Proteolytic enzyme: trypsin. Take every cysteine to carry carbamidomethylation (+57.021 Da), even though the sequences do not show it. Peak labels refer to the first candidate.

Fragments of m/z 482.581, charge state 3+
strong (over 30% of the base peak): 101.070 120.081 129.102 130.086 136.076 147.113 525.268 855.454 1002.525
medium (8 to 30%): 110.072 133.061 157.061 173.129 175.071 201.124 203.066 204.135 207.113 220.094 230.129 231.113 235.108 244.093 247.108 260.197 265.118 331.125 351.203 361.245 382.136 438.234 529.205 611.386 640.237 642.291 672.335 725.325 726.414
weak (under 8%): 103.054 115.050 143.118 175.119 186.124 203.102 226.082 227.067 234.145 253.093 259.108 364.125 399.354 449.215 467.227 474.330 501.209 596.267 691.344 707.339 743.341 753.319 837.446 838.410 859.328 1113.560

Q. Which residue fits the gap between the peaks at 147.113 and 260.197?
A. Gap of 113.084 observed, consistent with residue mass 113.084 for leucine or isoleucine (L/I).

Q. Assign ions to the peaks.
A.
147.11  y1 +K
260.20  y2 +L
361.25  y3 +T
474.33  y4 +I
611.39  y5 +H
726.41  y6 +D
855.45  y7 +E
1002.53  y8 +F
201.12  b2 +IS
129.10  y1-H2O
130.09  y1-NH3
837.45  y7-H2O
1113.56  y9-NH3
173.13  a2
175.07  internal-SD-CO
203.07  internal-SD
244.09  internal-DQ
253.09  internal-DH
331.13  internal-SDQ
364.13  internal-EDH-H2O
382.14  internal-EDH
467.23  internal-DHIT
529.21  internal-FEDH
101.07  imm(Q)
110.07  imm(H)
120.08  imm(F)

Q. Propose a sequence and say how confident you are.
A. ISDQFEDHITLK
Match confidence: 99%

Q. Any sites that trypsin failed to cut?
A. Zero.

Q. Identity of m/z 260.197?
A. Ion: y2. m/z: 260.197. Corresponds to the last 2 residues (LK), charge 1+.

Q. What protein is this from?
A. Titin (A0A5K4F423), residues 917 to 928.

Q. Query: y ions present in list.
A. y1, y2, y3, y4, y5, y6, y7 and y8.